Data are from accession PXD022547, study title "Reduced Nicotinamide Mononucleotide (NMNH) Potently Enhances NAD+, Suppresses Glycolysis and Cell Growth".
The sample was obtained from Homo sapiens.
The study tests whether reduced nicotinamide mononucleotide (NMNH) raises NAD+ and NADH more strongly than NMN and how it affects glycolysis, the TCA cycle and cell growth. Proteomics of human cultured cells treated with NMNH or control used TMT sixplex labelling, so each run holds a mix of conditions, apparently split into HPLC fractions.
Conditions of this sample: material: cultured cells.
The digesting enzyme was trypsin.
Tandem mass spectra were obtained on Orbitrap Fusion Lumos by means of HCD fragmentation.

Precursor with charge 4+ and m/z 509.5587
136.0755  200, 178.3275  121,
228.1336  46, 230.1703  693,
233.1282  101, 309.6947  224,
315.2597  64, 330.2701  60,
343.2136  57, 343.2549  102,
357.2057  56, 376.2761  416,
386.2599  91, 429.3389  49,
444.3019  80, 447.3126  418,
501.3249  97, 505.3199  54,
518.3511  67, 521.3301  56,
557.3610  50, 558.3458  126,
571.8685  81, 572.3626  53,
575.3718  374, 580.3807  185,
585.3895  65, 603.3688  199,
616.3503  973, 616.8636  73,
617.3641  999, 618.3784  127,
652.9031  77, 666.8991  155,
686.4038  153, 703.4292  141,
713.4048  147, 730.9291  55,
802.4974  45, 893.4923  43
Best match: (tmt)-ITGDPYK(tmt)VQQAK(tmt)
Conf.: 0.99
Other candidates: n/a
Error: -1.2 ppm; Explained intensity: 82%; Bonds covered: 11 of 11; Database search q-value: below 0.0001; Protein's organism: Homo sapiens; Order taken from the database: none
Assignments:
- 136.08: imm Y
- 228.13: internal VQ
- 230.17: intact tag
- 315.26: a1
- 343.25: b1
- 376.28: y1
- 444.30: b2
- 447.31: y2
- 501.32: b3
- 521.33: internal YK(tmt)
- 557.36: y3-H2O
- 558.35: y3-NH3
- 571.87: y6-NH3^2
- 575.37: y3
- 580.38: y6^2
- 585.39: internal K(tmt)VQ
- 616.35: b4
- 617.36: b7^2
- 618.38: internal PYK(tmt)
- 666.90: b8^2
- 686.40: y4-NH3
- 703.43: y4
- 713.40: b5
- 730.93: b9^2
- 802.50: y5